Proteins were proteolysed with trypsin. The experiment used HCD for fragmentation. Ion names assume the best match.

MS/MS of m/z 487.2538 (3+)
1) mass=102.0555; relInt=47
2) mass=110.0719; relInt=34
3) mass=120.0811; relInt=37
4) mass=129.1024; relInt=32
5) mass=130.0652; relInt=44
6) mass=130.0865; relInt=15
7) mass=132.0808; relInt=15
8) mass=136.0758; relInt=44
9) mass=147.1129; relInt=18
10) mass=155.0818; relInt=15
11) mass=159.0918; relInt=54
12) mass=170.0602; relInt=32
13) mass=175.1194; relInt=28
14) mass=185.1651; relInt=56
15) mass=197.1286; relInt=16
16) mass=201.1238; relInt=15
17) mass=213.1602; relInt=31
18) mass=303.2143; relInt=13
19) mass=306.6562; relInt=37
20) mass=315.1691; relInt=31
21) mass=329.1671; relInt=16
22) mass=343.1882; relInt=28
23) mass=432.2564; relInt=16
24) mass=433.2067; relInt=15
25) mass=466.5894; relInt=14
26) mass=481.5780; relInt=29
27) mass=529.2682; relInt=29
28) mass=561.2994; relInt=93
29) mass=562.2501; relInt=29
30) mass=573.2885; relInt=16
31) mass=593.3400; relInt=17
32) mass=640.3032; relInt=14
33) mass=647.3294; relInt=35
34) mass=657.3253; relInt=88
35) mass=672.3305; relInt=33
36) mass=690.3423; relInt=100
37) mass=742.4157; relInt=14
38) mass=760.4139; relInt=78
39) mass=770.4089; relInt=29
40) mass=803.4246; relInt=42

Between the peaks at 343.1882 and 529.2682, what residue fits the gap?
The difference is 186.0800, which corresponds to tryptophan (W), residue mass 186.0793.

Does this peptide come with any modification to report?
No.

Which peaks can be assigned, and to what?
* 147.1129 = y1
* 303.2143 = y2
* 432.2564 = y3
* 561.2994 = y4
* 690.3423 = y5
* 803.4246 = y6
* 343.1882 = b2
* 529.2682 = b3
* 657.3253 = b4
* 329.1671 = b4^2+
* 770.4089 = b5
* 129.1024 = y1-H2O
* 130.0865 = y1-NH3
* 672.3305 = y5-H2O
* 640.3032 = b4-NH3
* 742.4157 = a5
* 481.5780 = prec-NH3^3+
* 102.0555 = E immonium
* 159.0918 = W immonium

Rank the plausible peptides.
WRWQLEEERK (high)